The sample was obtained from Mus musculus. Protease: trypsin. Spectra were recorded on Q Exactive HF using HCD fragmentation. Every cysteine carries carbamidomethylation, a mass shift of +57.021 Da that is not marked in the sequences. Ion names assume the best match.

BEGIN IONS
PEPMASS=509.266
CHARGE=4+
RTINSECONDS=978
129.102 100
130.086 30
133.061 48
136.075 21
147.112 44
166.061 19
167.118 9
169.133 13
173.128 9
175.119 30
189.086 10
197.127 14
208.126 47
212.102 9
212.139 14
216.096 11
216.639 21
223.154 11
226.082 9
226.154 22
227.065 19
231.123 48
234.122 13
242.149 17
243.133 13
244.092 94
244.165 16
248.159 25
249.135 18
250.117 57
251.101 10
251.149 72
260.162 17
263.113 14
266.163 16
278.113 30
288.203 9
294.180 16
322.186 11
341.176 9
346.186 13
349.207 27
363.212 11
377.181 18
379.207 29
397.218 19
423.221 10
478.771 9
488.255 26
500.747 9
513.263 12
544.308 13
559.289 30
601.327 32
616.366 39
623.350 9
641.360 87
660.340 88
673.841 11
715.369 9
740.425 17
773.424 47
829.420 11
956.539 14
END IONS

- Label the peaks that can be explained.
  y1-H2O (129.10); y1-NH3 (130.09); y1 (147.11); y2 (248.16); b2-NH3 (249.14); y5++ (260.16); b2 (266.16); b3-NH3 (346.19); y3 (349.21); b3 (363.21); b7-H2O++ (379.21); y9++ (478.77); y6 (616.37); y13++ (673.84); y9 (956.54)

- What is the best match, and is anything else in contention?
  KHPPVESSDTPKDPAVTTK (99%)

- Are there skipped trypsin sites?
  2, located after K1 and K12.

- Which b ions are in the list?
  b2 and b3.

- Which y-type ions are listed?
  y1, y2, y3, y5, y6, y9 and y13.